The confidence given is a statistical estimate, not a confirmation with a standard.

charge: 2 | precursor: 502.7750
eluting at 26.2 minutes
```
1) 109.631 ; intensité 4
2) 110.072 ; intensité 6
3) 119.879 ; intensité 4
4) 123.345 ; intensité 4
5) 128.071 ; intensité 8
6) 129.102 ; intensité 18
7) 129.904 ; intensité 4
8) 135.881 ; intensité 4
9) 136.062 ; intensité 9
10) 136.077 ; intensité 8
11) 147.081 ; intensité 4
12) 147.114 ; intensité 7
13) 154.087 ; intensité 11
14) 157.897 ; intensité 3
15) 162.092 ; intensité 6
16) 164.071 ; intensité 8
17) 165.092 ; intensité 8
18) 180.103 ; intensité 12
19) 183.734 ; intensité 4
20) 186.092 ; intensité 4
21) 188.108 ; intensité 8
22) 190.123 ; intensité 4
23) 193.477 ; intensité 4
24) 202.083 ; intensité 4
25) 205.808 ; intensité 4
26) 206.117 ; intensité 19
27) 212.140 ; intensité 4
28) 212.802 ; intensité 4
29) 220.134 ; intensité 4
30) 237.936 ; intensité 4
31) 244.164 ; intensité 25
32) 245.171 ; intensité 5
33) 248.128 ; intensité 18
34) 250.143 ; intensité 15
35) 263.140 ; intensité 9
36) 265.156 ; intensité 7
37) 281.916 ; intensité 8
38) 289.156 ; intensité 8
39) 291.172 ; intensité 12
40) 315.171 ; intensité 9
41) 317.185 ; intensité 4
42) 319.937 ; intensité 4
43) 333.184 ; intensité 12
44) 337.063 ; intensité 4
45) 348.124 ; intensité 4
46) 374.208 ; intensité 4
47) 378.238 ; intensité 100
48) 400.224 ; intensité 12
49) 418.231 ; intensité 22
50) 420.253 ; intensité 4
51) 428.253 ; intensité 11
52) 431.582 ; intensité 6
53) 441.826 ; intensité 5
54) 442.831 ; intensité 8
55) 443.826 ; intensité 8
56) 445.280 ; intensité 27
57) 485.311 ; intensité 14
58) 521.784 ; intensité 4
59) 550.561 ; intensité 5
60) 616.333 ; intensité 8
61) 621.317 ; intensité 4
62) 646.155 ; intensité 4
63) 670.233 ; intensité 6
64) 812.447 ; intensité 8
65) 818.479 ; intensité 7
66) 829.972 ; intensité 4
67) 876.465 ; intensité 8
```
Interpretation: KM[Oxidation]ISTPSPK
P(correct): 0.99
Calculated mass: 1003.5372 Da
Precursor mass error: -1.8 ppm
Backbone bonds with an ion: 5 of 8
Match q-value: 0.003
Source protein: Nuclear cap-binding protein subunit 3 (NCBP3, Q53F19)
Position in protein: 409-417
Neutral mass: 1003.535 Da
Order taken from the database: K1-I3, P6-S7
Annotated peaks: 147.114 y1+ | 244.164 y2+ | 428.253 y4+ | 265.156 y5++ | 616.333 y6+ | 289.156 b5++ | 129.102 y1-H2O+ | 206.117 y4-NH3++ | 212.140 b2-CH4SO+

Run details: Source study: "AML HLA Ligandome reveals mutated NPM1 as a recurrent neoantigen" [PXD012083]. organism=Homo sapiens. Recorded for this sample: material: peripheral blood mononuclear cells; clinical group: acute myeloid leukemia; extract: HLA-bound peptides (immunoprecipitation). Protease treatment was omitted before the peptides were measured. Precursor fragmentation: HCD.